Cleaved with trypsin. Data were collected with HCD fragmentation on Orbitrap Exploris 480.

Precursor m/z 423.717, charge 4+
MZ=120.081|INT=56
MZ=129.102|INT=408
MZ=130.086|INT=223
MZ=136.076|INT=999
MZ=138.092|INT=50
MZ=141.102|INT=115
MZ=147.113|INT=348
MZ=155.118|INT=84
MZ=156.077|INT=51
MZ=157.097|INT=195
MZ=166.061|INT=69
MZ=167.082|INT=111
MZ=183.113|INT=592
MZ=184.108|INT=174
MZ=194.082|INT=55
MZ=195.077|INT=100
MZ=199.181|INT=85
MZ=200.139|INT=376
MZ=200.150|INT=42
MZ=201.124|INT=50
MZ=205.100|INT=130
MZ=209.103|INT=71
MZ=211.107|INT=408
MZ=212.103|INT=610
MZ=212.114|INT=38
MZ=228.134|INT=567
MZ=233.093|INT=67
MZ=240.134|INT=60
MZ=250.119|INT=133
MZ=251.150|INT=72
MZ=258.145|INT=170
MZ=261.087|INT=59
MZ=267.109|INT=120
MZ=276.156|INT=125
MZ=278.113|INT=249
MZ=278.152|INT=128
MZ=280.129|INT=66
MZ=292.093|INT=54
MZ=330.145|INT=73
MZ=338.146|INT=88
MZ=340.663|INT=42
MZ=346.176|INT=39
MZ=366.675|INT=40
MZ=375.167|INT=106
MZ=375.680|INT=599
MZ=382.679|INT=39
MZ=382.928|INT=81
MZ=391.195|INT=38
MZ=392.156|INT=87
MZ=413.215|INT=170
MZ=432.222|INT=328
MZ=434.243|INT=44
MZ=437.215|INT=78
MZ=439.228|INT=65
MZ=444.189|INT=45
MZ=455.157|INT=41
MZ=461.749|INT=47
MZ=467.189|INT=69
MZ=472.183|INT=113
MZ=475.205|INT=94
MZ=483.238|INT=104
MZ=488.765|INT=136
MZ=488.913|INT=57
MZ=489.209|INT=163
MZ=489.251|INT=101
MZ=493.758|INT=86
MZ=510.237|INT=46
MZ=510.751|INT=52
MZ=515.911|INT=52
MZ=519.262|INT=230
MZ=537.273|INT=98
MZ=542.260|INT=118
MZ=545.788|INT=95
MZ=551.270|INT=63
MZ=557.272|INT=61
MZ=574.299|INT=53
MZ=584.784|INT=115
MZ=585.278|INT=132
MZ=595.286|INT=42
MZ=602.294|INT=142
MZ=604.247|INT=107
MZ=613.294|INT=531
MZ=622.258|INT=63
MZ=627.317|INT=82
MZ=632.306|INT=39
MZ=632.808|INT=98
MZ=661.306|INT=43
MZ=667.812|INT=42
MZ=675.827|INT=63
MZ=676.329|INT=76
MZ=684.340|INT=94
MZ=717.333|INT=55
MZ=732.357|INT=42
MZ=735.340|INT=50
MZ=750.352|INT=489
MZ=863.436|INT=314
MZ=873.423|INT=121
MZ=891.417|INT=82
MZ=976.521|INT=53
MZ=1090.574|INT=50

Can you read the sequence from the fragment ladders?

Converting the precursor at m/z 423.717 (4+) to neutral mass gives 1690.839 Da.

We read the y series from the C-terminus, starting from water plus a proton (19.018):
y1 147.113: +128.095 = K
y2 276.156: +129.043 = E
y3 413.215: +137.059 = H
y4 542.260: +129.045 = E
y5 613.294: +71.034 = A
y6 750.352: +137.058 = H
y7 863.436: +113.084 = L/I
y8 976.521: +113.085 = L/I
y9 1090.574: +114.053 = N
What remains between the final y ion and the whole peptide (MH+)? 601.27 = a gap, left open

b fragments, read from the N-terminus, starting with one proton (1.007):
b2 228.134: +227.127 = tentatively A + R, or L/I + N, or Q + V, order unknown
b4 439.228: +211.094 = tentatively N + P, order unknown
b5 602.294: +163.066 = Y

Partial sequence: {227.127}{211.094}YNLLHAEHEK. L is written for L/I.

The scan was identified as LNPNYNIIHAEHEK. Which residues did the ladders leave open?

LN weighs 227.127, for the gap of 227.127.
PN weighs 211.096, for the gap of 211.094.
The whole peptide comes to 1690.843 Da, against 1690.839 measured.

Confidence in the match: high, 99%
Peaks accounted for: 147.113 y1; 276.156 y2; 413.215 y3; 542.260 y4; 613.294 y5; 205.100 y5^3+; 750.352 y6; 375.680 y6^2+; 863.436 y7; 432.222 y7^2+; 976.521 y8; 488.765 y8^2+; 1090.574 y9; 545.788 y9^2+; 627.317 y10^2+; 684.340 y11^2+; 488.913 y12^3+; 228.134 b2; 439.228 b4; 602.294 b5; 129.102 y1-18; 130.086 y1-17; 258.145 y2-18; 595.286 y5-18; 366.675 y6-18^2+; 537.273 y9-17^2+; 675.827 y11-17^2+; 211.107 b2-17; 200.139 a2; 574.299 a5; 184.108 NP-28 internal; 209.103 HA internal; 212.103 NP internal; 250.119 NY-28 internal; 251.150 IH internal; 267.109 EH internal; 278.113 NY internal; 338.146 HAE internal; 375.167 PNY internal; 391.195 YNI internal; 392.156 NYN internal; 467.189 AEHE internal; 475.205 HAEH internal; 489.209 NPNY internal; 136.076 immonium Y; 676.329 y11-17^2+ isotope